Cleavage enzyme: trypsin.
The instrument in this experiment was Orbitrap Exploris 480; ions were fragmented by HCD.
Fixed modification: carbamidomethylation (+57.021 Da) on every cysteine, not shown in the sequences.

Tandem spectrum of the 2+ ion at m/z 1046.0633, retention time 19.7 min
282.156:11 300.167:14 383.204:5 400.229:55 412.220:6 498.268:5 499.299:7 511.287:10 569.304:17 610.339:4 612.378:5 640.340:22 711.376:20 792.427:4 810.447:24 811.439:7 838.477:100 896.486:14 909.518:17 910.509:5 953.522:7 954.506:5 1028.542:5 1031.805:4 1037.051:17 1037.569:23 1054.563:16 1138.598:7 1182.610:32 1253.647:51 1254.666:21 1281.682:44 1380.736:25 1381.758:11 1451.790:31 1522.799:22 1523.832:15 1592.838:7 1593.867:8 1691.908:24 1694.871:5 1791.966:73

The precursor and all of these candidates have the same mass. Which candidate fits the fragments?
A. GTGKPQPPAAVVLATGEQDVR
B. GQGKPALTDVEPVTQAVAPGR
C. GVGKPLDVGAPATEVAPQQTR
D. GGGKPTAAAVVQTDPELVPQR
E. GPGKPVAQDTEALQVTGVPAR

It's D: GGGKPTAAAVVQTDPELVPQR. Matched b and y ion counts: 2 for A, 5 for B, 0 for C, 25 for D and 2 for E.

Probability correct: 0.99
Peak labels: 282.156 b4-H2O | 300.167 b4 | 383.204 y3-NH3 | 400.229 y3 | 412.220 int PTAAA | 498.268 b6 | 499.299 y4 | 511.287 int PTAAAV | 569.304 b7 | 612.378 y5 | 640.340 b8 | 711.376 b9 | 792.427 b10-H2O | 810.447 b10 | 838.477 y7 | 896.486 y17^2+ | 909.518 b11 | 953.522 y8 | 1037.051 precursor-H2O^2+ | 1037.569 b12 | 1054.563 y9 | 1182.610 y10 | 1253.647 b14 | 1281.682 y11 | 1380.736 y12 | 1451.790 y13 | 1522.799 y14 | 1592.838 b17 | 1593.867 y15 | 1691.908 b18 | 1791.966 y17